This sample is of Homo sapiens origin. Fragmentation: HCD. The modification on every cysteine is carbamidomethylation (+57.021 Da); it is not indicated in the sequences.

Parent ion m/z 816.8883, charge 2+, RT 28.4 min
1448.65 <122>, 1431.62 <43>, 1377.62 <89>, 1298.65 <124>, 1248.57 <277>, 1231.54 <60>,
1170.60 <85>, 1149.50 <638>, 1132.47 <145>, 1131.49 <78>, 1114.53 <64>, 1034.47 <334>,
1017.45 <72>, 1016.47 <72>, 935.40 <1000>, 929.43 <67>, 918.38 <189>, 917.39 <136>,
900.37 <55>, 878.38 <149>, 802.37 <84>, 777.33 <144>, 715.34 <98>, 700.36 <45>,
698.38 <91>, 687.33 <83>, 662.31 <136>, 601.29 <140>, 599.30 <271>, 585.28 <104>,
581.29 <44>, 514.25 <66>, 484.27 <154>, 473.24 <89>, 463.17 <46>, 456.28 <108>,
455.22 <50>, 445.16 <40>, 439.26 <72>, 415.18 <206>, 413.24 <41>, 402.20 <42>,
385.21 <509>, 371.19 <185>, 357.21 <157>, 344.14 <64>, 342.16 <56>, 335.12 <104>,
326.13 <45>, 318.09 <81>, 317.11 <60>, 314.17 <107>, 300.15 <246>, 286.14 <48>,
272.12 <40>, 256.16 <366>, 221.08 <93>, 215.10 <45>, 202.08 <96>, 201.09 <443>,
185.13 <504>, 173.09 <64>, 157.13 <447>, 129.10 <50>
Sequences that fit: {"AIAEVDVGTDKAQNSD": "99%"}
Mods: none
Chemical formula: C66H109N19O29
Calculated monoisotopic mass: 1631.7639 Da
Error: -1.1 ppm
Bond coverage: 12 of 15
Species: Homo sapiens
Observed mass: 1631.762 Da
Ion assignments: a2 157.13 | internal AE-CO 173.09 | b2 185.13 | internal AE 201.09 | internal NS 202.08 | internal VD 215.10 | y2 221.08 | b3 256.16 | internal DVG 272.12 | internal AEV 300.15 | internal IAE 314.17 | y3-H2O 317.11 | y3-NH3 318.09 | internal EVD-H2O 326.13 | y3 335.12 | internal EVD 344.14 | a4 357.21 | internal VDVG 371.19 | b4 385.21 | internal GTDK 402.20 | internal IAEV 413.24 | internal AEVD 415.18 | y4-H2O 445.16 | a5 456.28 | y4 463.17 | b5 484.27 | b6-H2O 581.29 | b6 599.30 | y6 662.31 | y7 777.33 | y8 878.38 | y9-H2O 917.39 | y9-NH3 918.38 | y9 935.40 | y10-H2O 1016.47 | y10-NH3 1017.45 | y10 1034.47 | y11-H2O 1131.49 | y11-NH3 1132.47 | y11 1149.50 | b12 1170.60 | y12-NH3 1231.54 | y12 1248.57 | b13 1298.65 | y13 1377.62 | y14-NH3 1431.62 | y14 1448.65